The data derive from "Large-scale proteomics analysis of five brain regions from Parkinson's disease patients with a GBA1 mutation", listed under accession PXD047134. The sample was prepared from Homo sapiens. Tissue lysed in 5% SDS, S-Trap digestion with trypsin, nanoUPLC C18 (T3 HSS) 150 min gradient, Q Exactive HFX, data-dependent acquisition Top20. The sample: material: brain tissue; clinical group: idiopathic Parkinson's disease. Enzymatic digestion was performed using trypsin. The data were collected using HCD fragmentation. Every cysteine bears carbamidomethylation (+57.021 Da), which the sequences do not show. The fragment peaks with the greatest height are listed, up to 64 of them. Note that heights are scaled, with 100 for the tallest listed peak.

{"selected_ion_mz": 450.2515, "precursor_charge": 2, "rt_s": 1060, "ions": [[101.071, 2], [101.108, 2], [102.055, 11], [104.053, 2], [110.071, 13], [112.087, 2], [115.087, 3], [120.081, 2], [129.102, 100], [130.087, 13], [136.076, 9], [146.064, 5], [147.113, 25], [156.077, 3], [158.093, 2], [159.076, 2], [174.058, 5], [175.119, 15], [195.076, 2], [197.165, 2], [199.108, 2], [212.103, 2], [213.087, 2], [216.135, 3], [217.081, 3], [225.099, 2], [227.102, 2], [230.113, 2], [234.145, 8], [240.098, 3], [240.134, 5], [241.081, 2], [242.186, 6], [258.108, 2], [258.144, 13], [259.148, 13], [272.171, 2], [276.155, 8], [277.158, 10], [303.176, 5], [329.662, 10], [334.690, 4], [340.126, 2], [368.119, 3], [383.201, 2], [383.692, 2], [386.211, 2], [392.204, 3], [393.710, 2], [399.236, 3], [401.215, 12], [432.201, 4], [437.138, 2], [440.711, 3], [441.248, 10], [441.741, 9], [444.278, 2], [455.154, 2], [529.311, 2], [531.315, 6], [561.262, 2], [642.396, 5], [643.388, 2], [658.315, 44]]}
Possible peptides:
* QELKPER (90%)
Theoretical neutral mass: 898.4872 Da
Explained intensity: 18%
Bond coverage: 4 of 6
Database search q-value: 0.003
Measured neutral mass: 898.488 Da
Peaks accounted for:
mz,ion
175.119,y1
401.215,y3
102.055,imm. E
441.248,precursor-H2O++
441.741,precursor-NH3++
642.396,y5
240.098,b2-H2O
529.311,y4
383.201,y3-H2O
101.071,a1
112.087,imm. R-NH3
230.113,a2
258.108,b2
101.108,imm. K
158.093,y1-NH3
241.081,b2-NH3